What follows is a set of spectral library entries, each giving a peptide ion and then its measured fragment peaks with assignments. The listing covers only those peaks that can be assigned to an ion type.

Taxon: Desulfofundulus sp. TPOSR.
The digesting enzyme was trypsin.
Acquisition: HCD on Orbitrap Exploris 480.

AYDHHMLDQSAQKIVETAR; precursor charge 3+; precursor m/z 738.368
101.071	20	imm(Q)
110.072	25	imm(H)
136.076	9	imm(Y)
175.120	51	y1
207.114	15	a2
347.207	14	y3
400.236	7	y7-NH3^2+
408.750	13	y7^2+
459.201	15	a4
463.776	10	y8-H2O^2+
464.270	12	y8-NH3^2+
476.249	24	y4
487.196	21	b4
492.211	11	b8^2+
508.301	7	y9^2+
551.818	11	y10^2+
556.236	16	b9^2+
575.317	78	y5
590.746	27	b10-H2O^2+
596.259	15	a5
599.753	16	b10^2+
607.336	18	y11-NH3^2+
615.845	26	y11^2+
621.989	42	y16^3+
624.254	22	b5
626.268	17	b11-H2O^2+
635.271	12	b11^2+
660.336	13	y17^3+
673.355	11	y12^2+
688.402	100	y6
699.302	14	b12^2+
714.685	10	y18^3+
729.904	24	y13^2+
732.362	31	parent-H2O^3+
732.697	56	parent-NH3^3+
754.836	7	b13-NH3^2+
755.305	17	b6
763.348	10	b13^2+
795.425	39	y14^2+
811.384	5	b14-NH3^2+
816.496	54	y7
819.891	16	b14^2+
855.442	11	y15-NH3^2+
863.956	48	y15^2+
864.456	55	y15^2+ iso1
868.381	13	b7
932.483	10	y16^2+
944.559	34	y8
983.408	29	b8
989.992	8	y17^2+
990.495	13	y17^2+ iso1
1015.580	13	y9
1102.621	13	y10
1111.460	11	b9
1180.481	7	b10-H2O
1198.493	7	b10
1251.529	11	b11-H2O
1269.548	13	b11
1397.612	13	b12
Probability correct: 99%

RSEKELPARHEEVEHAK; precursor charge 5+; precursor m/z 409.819
102.056	10	imm(E)
110.072	14	imm(H)
129.103	51	y1-H2O
130.087	13	y1-NH3
147.114	31	y1
201.124	100	y2-NH3
244.136	9	b2
282.181	21	int LPA
306.661	6	b5-H2O^2+
315.665	9	b5^2+
372.201	13	b6^2+
373.187	12	b3
406.210	6	parent-H2O^5+
406.417	11	parent-NH3^5+
406.615	10	parent-NH3^5+ iso1
434.893	32	y11^3+
445.240	10	b11^3+
462.257	5	int PARH
488.255	13	b12^3+
501.276	22	b4
558.296	8	y14^3+
603.315	5	y10^2+
603.816	6	y10^2+ iso1
630.326	6	b5
651.841	16	y11^2+
Probability correct: 99%